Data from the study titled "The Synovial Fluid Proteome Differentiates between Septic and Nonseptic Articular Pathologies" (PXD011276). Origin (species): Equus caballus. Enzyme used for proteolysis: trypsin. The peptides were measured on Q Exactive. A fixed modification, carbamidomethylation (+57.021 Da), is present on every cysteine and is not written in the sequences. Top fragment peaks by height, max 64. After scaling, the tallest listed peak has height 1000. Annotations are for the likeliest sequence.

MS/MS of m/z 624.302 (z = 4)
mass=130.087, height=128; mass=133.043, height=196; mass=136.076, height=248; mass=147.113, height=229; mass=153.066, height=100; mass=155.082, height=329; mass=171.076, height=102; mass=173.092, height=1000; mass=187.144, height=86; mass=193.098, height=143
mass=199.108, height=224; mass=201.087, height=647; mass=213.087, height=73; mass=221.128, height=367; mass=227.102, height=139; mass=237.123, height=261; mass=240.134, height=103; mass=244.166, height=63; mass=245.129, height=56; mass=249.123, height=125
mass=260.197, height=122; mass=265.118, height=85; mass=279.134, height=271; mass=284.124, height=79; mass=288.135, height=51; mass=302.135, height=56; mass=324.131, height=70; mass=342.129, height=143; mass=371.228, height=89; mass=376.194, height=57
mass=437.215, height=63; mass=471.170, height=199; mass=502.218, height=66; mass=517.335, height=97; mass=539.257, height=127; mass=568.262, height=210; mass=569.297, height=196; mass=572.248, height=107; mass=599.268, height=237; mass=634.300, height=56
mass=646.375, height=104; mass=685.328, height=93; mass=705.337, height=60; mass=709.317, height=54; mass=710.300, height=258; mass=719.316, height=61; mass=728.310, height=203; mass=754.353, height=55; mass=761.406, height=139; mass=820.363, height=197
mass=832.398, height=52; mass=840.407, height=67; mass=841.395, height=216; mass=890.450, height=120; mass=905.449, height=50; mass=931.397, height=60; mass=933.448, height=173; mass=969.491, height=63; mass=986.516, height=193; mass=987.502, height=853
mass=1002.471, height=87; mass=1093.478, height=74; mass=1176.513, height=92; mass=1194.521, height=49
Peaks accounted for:
y1 +K 147.113
y2 +I 260.197
y4 +KQ[Deamidated] 517.335
y5 +E 646.375
y6 +D 761.406
y7 +E 890.450
y8 +P 987.502
b2 +AE 201.087
b3 +T 302.135
b13²⁺ 754.353
y1-NH3 130.087
y3-H2O 371.228
y7-NH3²⁺ 437.215
y8-H2O 969.491
b3-H2O 284.124
a2 173.092
HAD internal 324.131
PED internal 342.129
PEDE internal 471.170
EDEK internal 502.218
PEDEK internal 599.268
PEDEKQ[Deamidated] internal 728.310
imm. C(cam) 133.043
Candidates, best first: {"AETFTFHADICTLPEDEKQ[Deamidated]IK": "80%", "another sequence or form": "20%"}